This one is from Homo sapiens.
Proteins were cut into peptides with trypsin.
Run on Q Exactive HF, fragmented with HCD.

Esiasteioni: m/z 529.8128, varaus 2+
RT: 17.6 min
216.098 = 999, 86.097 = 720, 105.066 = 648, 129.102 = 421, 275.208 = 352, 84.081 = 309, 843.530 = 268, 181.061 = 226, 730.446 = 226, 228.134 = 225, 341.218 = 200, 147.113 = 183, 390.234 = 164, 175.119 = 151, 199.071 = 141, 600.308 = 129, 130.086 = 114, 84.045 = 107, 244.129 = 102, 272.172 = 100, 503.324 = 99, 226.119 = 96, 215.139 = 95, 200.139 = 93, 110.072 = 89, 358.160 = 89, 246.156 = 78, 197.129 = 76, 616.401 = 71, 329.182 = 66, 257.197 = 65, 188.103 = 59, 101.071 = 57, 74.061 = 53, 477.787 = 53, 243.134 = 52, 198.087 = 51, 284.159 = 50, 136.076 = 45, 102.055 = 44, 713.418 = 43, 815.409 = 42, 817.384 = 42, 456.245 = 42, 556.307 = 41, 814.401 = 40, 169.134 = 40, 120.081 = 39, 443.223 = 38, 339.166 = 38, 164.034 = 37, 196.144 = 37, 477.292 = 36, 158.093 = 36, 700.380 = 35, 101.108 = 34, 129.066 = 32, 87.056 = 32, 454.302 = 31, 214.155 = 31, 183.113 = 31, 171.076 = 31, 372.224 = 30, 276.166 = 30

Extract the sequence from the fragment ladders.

Taking the precursor at m/z 529.8128 with its charge of 2+, we get a neutral mass of 1057.611 Da.

Here is the y series, read from the C-terminus and starting from water plus a proton (19.018):
y1 147.113: +128.095 = K
y2 275.208: +128.095 = K
y3 390.234: +115.026 = D
y5 616.401: +226.167 = a mass that would fit L/I + L/I
y6 730.446: +114.045 = N
y7 843.530: +113.084 = L/I
From the last y ion to the whole peptide (MH+): 215.09 = a mass that would fit N + T, or Q + S

The b ladder begins at 1.007 (a proton) and is read from the N-terminus:
b2 216.098: +215.091 = a mass that would fit N + T, or Q + S
b3 329.182: +113.084 = L/I
b4 443.223: +114.041 = N
b5 556.307: +113.084 = L/I

b 556.307 plus y 390.234 differs from the neutral mass plus two protons by 113.08 = L/I

The steps fix [gap 215.091]LNLLDKK, where a mass stands for residues that they leave open. I and L are not distinguished.

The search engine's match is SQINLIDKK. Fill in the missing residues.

The gap of 215.091 is SQ, calculated 215.091.
Calculated mass 1057.613 Da; observed 1057.611 Da.

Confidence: secure, 99%
What each peak is: imm Q-NH3 (84.045), imm K-NH3 (84.081), imm L/I (86.097), imm N (87.056), imm Q (101.071), imm K (101.108), y1-H2O (129.102), y1-NH3 (130.086), y1 (147.113), a2 (188.103), b2-H2O (198.087), b2-NH3 (199.071), internal IN-CO (200.139), b2 (216.098), internal IN (228.134), internal DK (244.129), y2-H2O (257.197), y2 (275.208), b3 (329.182), internal INL (341.218), y3-H2O (372.224), y3 (390.234), b4 (443.223), internal INLI (454.302), internal NLID (456.245), y8-H2O^2 (477.292), y8-NH3^2 (477.787), b5 (556.307), y5 (616.401), y6-NH3 (713.418), y6 (730.446), y7 (843.530)